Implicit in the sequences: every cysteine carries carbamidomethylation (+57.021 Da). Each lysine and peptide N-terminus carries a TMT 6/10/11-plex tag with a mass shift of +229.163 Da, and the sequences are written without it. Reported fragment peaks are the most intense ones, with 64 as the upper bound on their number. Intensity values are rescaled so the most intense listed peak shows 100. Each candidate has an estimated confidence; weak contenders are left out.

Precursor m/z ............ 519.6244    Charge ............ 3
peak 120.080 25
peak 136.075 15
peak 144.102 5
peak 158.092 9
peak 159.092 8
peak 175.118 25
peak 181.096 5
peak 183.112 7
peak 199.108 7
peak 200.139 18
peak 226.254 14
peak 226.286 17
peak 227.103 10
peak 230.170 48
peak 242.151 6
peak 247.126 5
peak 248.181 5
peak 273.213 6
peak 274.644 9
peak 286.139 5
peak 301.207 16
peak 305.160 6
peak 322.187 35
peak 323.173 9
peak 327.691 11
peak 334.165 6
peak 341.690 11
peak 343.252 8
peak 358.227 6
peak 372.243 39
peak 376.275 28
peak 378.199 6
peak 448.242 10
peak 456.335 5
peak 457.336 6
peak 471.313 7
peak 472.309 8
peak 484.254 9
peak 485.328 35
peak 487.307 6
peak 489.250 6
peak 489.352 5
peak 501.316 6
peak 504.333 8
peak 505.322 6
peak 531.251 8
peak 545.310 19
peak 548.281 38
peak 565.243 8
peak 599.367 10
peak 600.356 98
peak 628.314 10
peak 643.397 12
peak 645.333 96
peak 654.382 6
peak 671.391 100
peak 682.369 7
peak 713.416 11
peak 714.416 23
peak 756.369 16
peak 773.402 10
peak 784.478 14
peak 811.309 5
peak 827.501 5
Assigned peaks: [(175.12, "y1 +R"), (322.19, "y2 +F"), (548.28, "y4 +PE"), (274.64, "y4^2+"), (645.33, "y5 +P"), (323.17, "y5^2+"), (301.21, "b1 +A"), (372.24, "b2 +A"), (485.33, "b3 +L"), (600.36, "b4 +N(deam)"), (671.39, "b5 +A"), (784.48, "b6 +L"), (158.09, "y1-17"), (305.16, "y2-17"), (531.25, "y4-17"), (628.31, "y5-17"), (756.37, "y6-17"), (378.20, "y6-18^2+"), (273.21, "a1"), (457.34, "a3"), (643.40, "a5"), (199.11, "int(PE-28)"), (227.10, "int(PE)"), (242.15, "int(LQ)"), (120.08, "imm. F"), (230.17, "cleaved tag")]
Peptide candidates:
1) AALN(deam)ALQPPEFR: 0.99
Modifications: deamidation on N4 | Monoisotopic mass: 1555.8561 Da | Species: Homo sapiens | Measured neutral mass: 1555.851 Da | Stretches of unproven order: P9-E10

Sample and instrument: The analysed material came from Homo sapiens. Sample conditions: strain: SaOS-2; material: osteosarcoma cells; tmt mix: MST4 overexpression and empty vector control, three replicates each. Digest: trypsin. Peptides were fragmented with HCD and the spectra were recorded on Orbitrap Fusion.